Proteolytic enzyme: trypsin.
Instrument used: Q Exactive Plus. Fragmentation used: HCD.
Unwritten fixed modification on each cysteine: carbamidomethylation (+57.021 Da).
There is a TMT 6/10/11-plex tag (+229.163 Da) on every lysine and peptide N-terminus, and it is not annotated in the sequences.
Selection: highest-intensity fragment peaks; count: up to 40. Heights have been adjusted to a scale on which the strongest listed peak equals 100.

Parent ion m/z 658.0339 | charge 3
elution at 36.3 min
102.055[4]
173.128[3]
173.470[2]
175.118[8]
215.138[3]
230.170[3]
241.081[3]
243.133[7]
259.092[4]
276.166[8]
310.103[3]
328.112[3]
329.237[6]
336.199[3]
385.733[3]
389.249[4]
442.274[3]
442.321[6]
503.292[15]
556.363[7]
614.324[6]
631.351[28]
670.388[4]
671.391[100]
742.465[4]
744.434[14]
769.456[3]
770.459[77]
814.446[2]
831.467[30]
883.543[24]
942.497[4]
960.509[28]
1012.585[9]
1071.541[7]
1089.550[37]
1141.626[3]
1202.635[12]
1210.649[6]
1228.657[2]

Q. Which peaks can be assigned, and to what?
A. 102.055 imm(E) | 175.118 y1 | 215.138 int LT | 230.170 whole tag | 241.081 int EE-18 | 243.133 int IE | 259.092 int EE | 276.166 y2 | 329.237 b1 | 389.249 y3 | 442.321 b2 | 503.292 y4 | 556.363 b3 | 614.324 y5-17 | 631.351 y5 | 671.391 b4 | 742.465 a5 | 744.434 y6 | 770.459 b5 | 814.446 y7-17 | 831.467 y7 | 883.543 b6 | 942.497 y8-18 | 960.509 y8 | 1012.585 b7 | 1071.541 y9-18 | 1089.550 y9 | 1141.626 b8 | 1202.635 y10 | 1210.649 b9-18 | 1228.657 b9

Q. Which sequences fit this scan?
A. VLNDVIEESIQNLTR
Certainty: 99%

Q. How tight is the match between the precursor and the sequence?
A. Against the calculated m/z of 658.0353, the error is -2.1 ppm.

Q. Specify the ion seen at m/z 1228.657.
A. The peak at m/z 1228.657 comes from b9, that is, the first 9 residues (VLNDVIEES), charge 1+.

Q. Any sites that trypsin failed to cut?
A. None.

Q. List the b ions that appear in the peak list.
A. b1, b2, b3, b4, b5, b6, b7, b8 and b9.